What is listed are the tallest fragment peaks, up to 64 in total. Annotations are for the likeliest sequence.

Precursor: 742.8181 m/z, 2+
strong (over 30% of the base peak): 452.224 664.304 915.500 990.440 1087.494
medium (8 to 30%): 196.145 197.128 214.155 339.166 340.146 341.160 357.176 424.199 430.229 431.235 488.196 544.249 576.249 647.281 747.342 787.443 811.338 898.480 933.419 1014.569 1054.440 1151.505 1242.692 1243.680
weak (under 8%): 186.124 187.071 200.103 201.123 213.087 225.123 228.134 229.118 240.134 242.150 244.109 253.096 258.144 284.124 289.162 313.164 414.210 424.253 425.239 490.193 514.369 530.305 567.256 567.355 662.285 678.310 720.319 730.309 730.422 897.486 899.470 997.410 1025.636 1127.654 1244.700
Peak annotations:
664.304,y5
1087.494,y9-CH4SO
452.224,y3
990.440,y8-CH4SO
747.342,y6-CH4SO
341.160,PGW internal
488.196,PGWM(ox) internal
811.338,y6
933.419,y7-CH4SO
1054.440,y8
576.249,y9^2+
647.281,y5-NH3
1151.505,y9
544.249,y9-CH4SO^2+
187.071,b2
289.162,y2
567.256,y4
997.410,y7
490.193,PDYN internal
Match: ADFPGWM(ox)PDYNR
Estimated confidence: firm, 99%
Intensity explained: 56%
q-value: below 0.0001
Protein: STOP axonemal protein (LMXM_24_1980, E9AX44)
Protein's organism: Leishmania mexicana
Measured neutral mass: 1483.622 Da
Residues whose order the peaks leave open: A1-D2, N11-R12

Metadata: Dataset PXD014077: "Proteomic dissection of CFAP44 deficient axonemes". Biological source: Leishmania mexicana MHOM/GT/2001/U1103. The study asks how loss of the axonemal protein CFAP44 changes the protein composition of the Leishmania mexicana flagellar axoneme. Flagellar skeletons were purified from CFAP44 knockout promastigotes and the parental Cas9 T7 line and compared by label-free quantitative proteomics. Experimental condition: strain: MHOM/GT/2001/U1103 Cas9 T7; material: flagellar skeletons (axonemes) of promastigotes; genotype: parental (Cas9 T7); extract: detergent- and salt-insoluble flagellar skeleton fraction. Cleavage enzyme: trypsin. The mass spectrometer used was Q Exactive, with HCD as the fragmentation method.